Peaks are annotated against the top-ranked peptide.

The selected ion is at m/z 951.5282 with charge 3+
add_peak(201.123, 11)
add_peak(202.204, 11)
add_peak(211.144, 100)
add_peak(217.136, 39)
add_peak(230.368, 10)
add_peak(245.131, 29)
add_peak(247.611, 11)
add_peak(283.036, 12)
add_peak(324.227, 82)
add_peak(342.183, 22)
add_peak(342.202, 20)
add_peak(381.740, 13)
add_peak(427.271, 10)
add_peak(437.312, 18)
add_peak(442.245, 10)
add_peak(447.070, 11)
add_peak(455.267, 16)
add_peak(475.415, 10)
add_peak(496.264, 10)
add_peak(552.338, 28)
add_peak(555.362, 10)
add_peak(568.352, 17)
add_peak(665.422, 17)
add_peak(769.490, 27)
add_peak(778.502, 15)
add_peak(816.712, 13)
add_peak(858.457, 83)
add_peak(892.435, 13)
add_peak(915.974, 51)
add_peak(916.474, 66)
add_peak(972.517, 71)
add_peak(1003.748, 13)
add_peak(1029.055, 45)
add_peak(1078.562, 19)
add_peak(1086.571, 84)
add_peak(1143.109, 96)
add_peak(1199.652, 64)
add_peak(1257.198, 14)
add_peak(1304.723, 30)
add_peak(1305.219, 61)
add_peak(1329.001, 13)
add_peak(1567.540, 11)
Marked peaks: int(LP) = 211.144 | y20^2+ = 1143.109 | y19^2+ = 1086.571 | y15^2+ = 858.457 | int(LPI) = 324.227 | y17^2+ = 972.517 | y16^2+ 13C = 916.474 | y21^2+ = 1199.652 | y23^2+ 13C = 1305.219 | y16^2+ = 915.974 | y18^2+ = 1029.055 | a2 = 217.136 | y23^2+ = 1304.723 | b2 = 245.131 | int(PILLD) = 552.338 | y7 = 769.490 | b3 = 342.183 | int(LLD) = 342.202 | int(LPIL) = 437.312 | int(PILLDL) = 665.422 | b5 = 568.352 | b4 = 455.267 | a4 = 427.271
ID: MLPILLDLLDSNSEMELRPLTGLLR
Certainty: 90%
Mods: none | Elemental formula: C126H218N32O38S2 | Monoisotopic mass: 2851.5551 Da | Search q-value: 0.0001 | Protein match: Plakophilin 3b (LOC115579851, A0A671UC39) | Protein's organism: Sparus aurata | Neutral mass: 2851.563 Da

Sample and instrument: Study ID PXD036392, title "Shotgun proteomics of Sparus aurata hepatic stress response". Organism of origin: Sparus aurata. Conditions of this sample: material: liver; trial: overcrowding; time: 54 days. Peptides were produced with trypsin as the protease. Data were collected on Q Exactive.